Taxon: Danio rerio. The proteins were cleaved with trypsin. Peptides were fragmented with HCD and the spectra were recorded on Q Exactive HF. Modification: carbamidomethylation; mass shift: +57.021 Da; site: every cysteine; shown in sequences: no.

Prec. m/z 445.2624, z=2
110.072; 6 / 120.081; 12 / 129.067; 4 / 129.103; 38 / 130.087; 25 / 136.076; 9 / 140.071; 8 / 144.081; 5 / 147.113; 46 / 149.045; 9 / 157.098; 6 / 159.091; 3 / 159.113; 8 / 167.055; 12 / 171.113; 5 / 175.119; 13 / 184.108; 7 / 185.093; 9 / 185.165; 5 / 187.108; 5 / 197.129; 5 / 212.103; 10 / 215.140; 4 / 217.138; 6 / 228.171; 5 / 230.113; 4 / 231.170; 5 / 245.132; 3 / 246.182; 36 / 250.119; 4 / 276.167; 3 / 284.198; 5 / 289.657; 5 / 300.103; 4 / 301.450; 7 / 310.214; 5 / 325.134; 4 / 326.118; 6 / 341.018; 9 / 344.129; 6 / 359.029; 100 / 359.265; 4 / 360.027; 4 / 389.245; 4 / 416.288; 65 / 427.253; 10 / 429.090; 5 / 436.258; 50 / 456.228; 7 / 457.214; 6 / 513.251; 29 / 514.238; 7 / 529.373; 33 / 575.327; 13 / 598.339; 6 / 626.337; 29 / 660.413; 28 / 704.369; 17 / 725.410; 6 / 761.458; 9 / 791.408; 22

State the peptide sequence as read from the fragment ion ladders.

Precursor: m/z 445.2624; charge: 2+; neutral mass: 888.510 Da.

Stepping through the y ions from the C-terminus, beginning from water plus a proton (19.018):
y1 147.113: +128.095 = K
y2 246.182: +99.069 = V
y3 359.265: +113.083 = L/I
y4 416.288: +57.023 = G
y5 529.373: +113.085 = L/I
y6 660.413: +131.040 = M
y7 761.458: +101.045 = T
MH+ - last y ion: 128.06 = Q

Match: QTMIGIVK, calculated mass 888.510 Da. The mass differences alone cannot distinguish L from I.

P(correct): 0.99
Fragment matches:
416.288: y4
436.258: p-H2O++
147.113: y1
129.103: y1-H2O
246.182: y2
529.373: y5
513.251: b5-H2O
626.337: b6-H2O
660.413: y6
130.087: y1-NH3
212.103: b2-H2O
761.458: y7
514.238: b5-NH3
456.228: b4-H2O
217.138: internal-MI-CO
344.129: b3-NH3
725.410: b7-H2O
457.214: b4-NH3
171.113: internal-IG
284.198: internal-IGI
228.171: y2-H2O
230.113: b2
359.265: y3
245.132: internal-MI